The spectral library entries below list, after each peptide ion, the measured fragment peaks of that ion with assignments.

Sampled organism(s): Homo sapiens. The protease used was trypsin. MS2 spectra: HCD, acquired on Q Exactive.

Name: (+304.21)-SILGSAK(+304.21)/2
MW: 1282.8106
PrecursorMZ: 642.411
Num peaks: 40
110.0715 153
171.0763 125
175.1189 351
179.1695 119
227.1027 110
230.1699 173
233.1801 382
272.1242 167
305.2137 297 whole tag
320.2071 96
321.2092 228
323.2242 304
363.2566 85
385.2075 120
392.2461 460 b1
404.2821 89
409.2917 104
451.3196 415 y1
456.2462 91
471.1735 113
505.3309 294 b2
522.3574 197 y2
566.3476 105
576.2738 90
605.3215 492
609.3898 123 y3
618.4152 243 b3
637.3857 110
647.0610 102
666.4092 376 y4
675.4363 90 b4
738.4302 110
762.4689 160 b5
779.4927 219 y5
804.3609 155
833.5031 120 b6
892.5755 84 y6
1075.4889 103
1104.6729 128
1122.6816 999
Certainty: firm, 99%

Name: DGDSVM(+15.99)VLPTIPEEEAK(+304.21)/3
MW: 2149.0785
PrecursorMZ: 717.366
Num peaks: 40
102.0552 126 immonium E
171.1126 85 int PT-CO
181.0968 331 int PT-H2O
199.1074 864 int PT
219.1157 152 int VM(+15.99)-CO
227.1022 882 int PE
230.1699 117
241.0815 142 int EE-H2O
247.1107 248 int VM(+15.99)
259.0920 138 int EE
288.0823 78 b3
294.1806 147 int LPT-H2O
305.2138 128 whole tag
312.1909 89 int LPT
316.1318 84 int SVM(+15.99)-H2O
334.1424 142 int SVM(+15.99)
356.1446 439 int PEE
357.1035 136 b4-H2O
360.1944 189 int M(+15.99)VL
375.1141 76 b4
388.2870 88
428.1773 79
451.3192 999 y1
456.1716 167 b5-H2O
485.1868 197 int PEEE
503.7718 182 y6 2+
522.3563 874 y2
557.2211 86 b6-CH4SO
603.2069 155 b6-H2O
621.2173 177 b6
633.3879 92 y3-H2O
651.3986 406 y3
656.2875 79 b7-CH4SO
702.2756 95 b7-H2O
720.2859 169 b7
762.4301 100 y4-H2O
780.4409 419 y4
833.3685 102 b8
909.4837 184 y5
1006.5359 310 y6
Certainty: firm, 99%

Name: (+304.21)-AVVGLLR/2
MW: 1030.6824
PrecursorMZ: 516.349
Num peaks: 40
110.0715 477
112.0872 119 immonium R-NH3
115.0868 135
116.0708 116
120.0809 508
136.0756 276
156.1130 90
157.0970 88
158.0922 189 y1-NH3
159.0914 105
175.1188 999 y1
230.1701 247
233.1802 116
255.1451 103
270.1806 85 int VGL
271.1761 219 y2-NH3
288.2029 98 y2
305.2139 476 whole tag
321.2093 198
323.2246 175
348.2556 86 a1
376.2515 348 b1
388.2876 93
418.2983 181
451.3198 487
452.2497 144
452.2829 148
475.3196 487 b2
501.3352 83
574.3876 123 b3
631.4098 427 b4
744.4929 170 b5
853.5280 129
857.5368 83
870.5530 892
872.5523 187
873.5640 308
874.5650 491
875.5689 505
877.5724 390
Certainty: firm, 99%

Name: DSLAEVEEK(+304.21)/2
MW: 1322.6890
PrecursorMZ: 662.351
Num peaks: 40
102.0553 157 immonium E
110.0715 268
158.0923 168
173.0921 141 int AE-CO
173.1285 102 int SL-CO
175.0867 119
175.1189 569
183.1127 143 int SL-H2O
185.1286 174 int LA
201.0870 443 int AE
201.1233 289 int SL
203.0662 316 b2
229.1184 119 int EV
230.1702 235
233.1804 111
270.1448 217
286.1183 107
298.1394 999 b3-H2O
305.2139 306 whole tag
314.1705 125 int LAE
316.1499 535 b3
348.2562 148
376.2519 301
387.1873 326 b4
388.2874 122
416.2614 232
451.3198 778 y1
580.3624 549 y2
679.3727 126
691.3936 196 y3-H2O
709.4049 706 y3
808.4731 380 y4
929.4839 189
937.5173 155 y5
1150.5988 124
1161.6039 227
1162.6044 401
1165.6112 288
1166.6173 369
1167.6206 553
Certainty: firm, 99%

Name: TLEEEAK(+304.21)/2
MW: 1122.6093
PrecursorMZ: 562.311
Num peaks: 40
101.0712 90
102.0552 132 immonium E
110.0715 43
136.0756 34
142.1225 31
143.1178 37
155.0813 32
167.0814 25
187.1439 999 a2
195.0762 55
197.1282 19 b2-H2O
213.0868 73
215.1388 326 b2
226.1633 20
230.1700 70
231.0973 105 int EE-CO
233.1799 30
241.0816 163 int EE-H2O
243.1336 50 int LE
259.0922 104 int EE
261.6818 23
305.2139 67 whole tag
314.1797 46
326.1707 24 b3-H2O
342.1292 25
344.1811 57 b3
349.7167 25
352.1135 29
370.1241 36 int EEE-H2O
388.1349 20 int EEE
388.2874 51
442.2727 28
451.3194 409 y1
522.3566 355 y2
633.3886 54 y3-H2O
651.3989 157 y3
762.4315 35 y4-H2O
780.4414 105 y4
891.4731 24 y5-H2O
909.4840 64 y5
Certainty: firm, 99%